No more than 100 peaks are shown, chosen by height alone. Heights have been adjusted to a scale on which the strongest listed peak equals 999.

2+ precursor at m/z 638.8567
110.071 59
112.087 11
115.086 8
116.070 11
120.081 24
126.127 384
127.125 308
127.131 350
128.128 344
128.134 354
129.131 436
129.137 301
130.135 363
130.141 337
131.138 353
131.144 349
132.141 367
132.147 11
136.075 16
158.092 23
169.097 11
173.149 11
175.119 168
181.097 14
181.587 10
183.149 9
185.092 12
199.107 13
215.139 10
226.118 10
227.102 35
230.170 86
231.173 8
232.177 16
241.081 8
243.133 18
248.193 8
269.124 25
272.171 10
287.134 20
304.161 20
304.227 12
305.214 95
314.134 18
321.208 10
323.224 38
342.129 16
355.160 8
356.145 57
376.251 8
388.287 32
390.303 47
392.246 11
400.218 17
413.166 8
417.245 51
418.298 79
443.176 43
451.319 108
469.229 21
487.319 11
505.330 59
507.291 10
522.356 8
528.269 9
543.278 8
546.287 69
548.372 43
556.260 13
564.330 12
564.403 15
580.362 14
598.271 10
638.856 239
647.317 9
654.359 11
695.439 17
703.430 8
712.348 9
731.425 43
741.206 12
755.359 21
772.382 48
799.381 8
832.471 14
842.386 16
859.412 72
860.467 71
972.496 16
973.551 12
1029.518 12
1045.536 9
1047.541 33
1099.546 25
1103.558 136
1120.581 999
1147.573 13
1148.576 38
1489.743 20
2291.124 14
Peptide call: [+304.2071]-ISPEEIER
Assignment confidence: almost certain
Chemical formula: C49[13C]7H94N12[15N]2O19
Calculated monoisotopic mass: 1275.6995 Da
Mass error: -0.5 ppm
Explained intensity: 72%
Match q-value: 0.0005
Protein match: Tumor necrosis factor receptor superfamily member 11B (Tnfrsf11b, O08712)
Residues: 307-314
Precursor neutral mass: 1275.699 Da
Fragment ions: 112.09: imm(R-NH3), 126.13: reporter ion, 127.13: reporter ion, 127.13: reporter ion, 128.13: reporter ion, 128.13: reporter ion, 129.13: reporter ion, 129.14: reporter ion, 130.14: reporter ion, 130.14: reporter ion, 131.14: reporter ion, 131.14: reporter ion, 132.14: reporter ion, 132.15: reporter ion, 158.09: y1-NH3, 175.12: y1, 287.13: y2-NH3, 304.16: y2, 305.21: whole tag, 314.13: internal SPE, 356.15: internal PEE, 390.30: a1, 400.22: y3-NH3, 417.25: y3, 418.30: b1, 443.18: internal SPEE, 469.23: internal PEEI, 487.32: b2-H2O, 505.33: b2, 546.29: y4, 598.27: internal PEEIE, 638.86: prec 2+, 703.43: a4, 731.43: b4, 755.36: y6-NH3, 772.38: y6, 832.47: a5, 842.39: y7-NH3, 859.41: y7, 860.47: b5, 973.55: b6

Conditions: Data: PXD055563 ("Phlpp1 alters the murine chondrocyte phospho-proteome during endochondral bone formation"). The biological source of the sample is Mus musculus. Sample details: material: chondrocytes; extract: total protein (unenriched); fraction: 03. Protease for the digest: trypsin. Spectra from Orbitrap Fusion Lumos.